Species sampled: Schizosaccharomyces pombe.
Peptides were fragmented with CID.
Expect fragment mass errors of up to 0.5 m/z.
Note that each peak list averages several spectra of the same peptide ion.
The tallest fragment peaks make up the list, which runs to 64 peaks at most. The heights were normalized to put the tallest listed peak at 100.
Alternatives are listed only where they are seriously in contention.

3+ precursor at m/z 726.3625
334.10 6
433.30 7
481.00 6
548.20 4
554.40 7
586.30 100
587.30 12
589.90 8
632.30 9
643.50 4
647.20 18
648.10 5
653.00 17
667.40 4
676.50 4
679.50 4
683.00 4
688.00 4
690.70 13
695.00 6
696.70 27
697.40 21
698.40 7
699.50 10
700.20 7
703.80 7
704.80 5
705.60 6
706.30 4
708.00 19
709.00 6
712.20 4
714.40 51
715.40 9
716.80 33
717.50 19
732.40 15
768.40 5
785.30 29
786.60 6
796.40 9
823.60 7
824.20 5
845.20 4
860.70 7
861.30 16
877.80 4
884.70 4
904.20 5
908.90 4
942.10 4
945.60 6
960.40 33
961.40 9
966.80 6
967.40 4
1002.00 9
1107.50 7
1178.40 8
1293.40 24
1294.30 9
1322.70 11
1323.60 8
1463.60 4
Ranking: {"MLVGM(ox)VDVVFADVAQPDQAR": "60%", "M(ox)LVGMVDVVFADVAQPDQAR": "35%"}
The fragments leave the site open.
Source protein: rRNA 2'-O-methyltransferase fibrillarin (fib1, P35551)
Residues: 213-232
Ions assigned (best match): [(548.20, "b5"), (554.40, "b10++"), (586.30, "y5"), (587.30, "y5 iso1"), (589.90, "b11++"), (647.20, "b6"), (648.10, "b6 iso1"), (696.70, "b13++"), (699.50, "y13-H2O++"), (714.40, "y6"), (715.40, "y6 iso1"), (732.40, "b14++"), (785.30, "y7"), (796.40, "b15++"), (861.30, "b8"), (960.40, "b9"), (961.40, "b9 iso1"), (967.40, "y18++"), (1002.00, "b19++"), (1107.50, "b10"), (1178.40, "b11"), (1293.40, "b12"), (1294.30, "b12 iso1"), (1463.60, "b14")]